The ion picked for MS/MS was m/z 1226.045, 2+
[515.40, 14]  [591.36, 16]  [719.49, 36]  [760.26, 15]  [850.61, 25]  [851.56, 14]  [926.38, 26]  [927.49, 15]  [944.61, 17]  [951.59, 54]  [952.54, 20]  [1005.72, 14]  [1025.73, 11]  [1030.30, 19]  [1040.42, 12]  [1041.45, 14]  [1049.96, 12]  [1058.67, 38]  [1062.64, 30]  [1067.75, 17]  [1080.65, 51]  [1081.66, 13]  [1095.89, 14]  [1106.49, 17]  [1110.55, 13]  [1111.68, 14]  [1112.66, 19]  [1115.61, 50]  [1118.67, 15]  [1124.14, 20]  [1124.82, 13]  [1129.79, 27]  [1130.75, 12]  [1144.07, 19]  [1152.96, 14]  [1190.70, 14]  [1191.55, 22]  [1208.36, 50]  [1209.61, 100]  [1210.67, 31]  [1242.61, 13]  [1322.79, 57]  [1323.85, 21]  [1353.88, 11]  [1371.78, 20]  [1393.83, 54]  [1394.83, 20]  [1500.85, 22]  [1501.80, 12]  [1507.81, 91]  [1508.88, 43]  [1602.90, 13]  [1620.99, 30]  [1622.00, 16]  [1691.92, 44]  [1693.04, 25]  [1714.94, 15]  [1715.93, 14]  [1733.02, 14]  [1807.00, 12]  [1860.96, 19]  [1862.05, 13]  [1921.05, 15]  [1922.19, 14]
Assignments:
591.36,y6
719.49,y7
850.61,y8
951.59,y9
1080.65,y10
1209.61,y11
1322.79,y12
1393.83,y13
1507.81,y14
1620.99,y15
1691.92,y16
1807.00,y17
1921.05,y18
1025.73,y19++
1118.67,y21++
1190.70,y23++
944.61,b10
1058.67,b11
1242.61,b13
1371.78,b14
1500.85,b15
1733.02,b17
1860.96,b18
1067.75,b21++
1124.14,b22++
1062.64,y10-H2O
1602.90,y15-H2O
1111.68,b12-H2O
1112.66,b12-NH3
1714.94,b17-H2O
851.56,y8 M+1
952.54,y9 M+1
1081.66,y10 M+1
1210.67,y11 M+1
1323.85,y12 M+1
1394.83,y13 M+1
1501.80,b15 M+1
1508.88,y14 M+1
1622.00,y15 M+1
1693.04,y16 M+1
1715.93,b17-H2O M+1
1862.05,b18 M+1
1922.19,y18 M+1
Putative IDs:
1) ASGADENDALNALEETMKSEGLGE | high, 99%
Calculated mass: 2450.0755 Da | Intensity explained: 74% | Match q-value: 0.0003 | Protein match: Phosphocarrier protein HPr (ptsH, P08877) | Protein's organism: Bacillus subtilis | Peptide ends: one end was not made by the enzyme

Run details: Sample organism: Bacillus subtilis subsp. subtilis str. 168. Conditions of this sample: strain: 168 trp+; material: cells (intracellular proteins); extract: Arg-C digest; method: LTQ Orbitrap Elite, CID. Fragmentation = CID. MS2 resolution: low (0.5 m/z tolerance).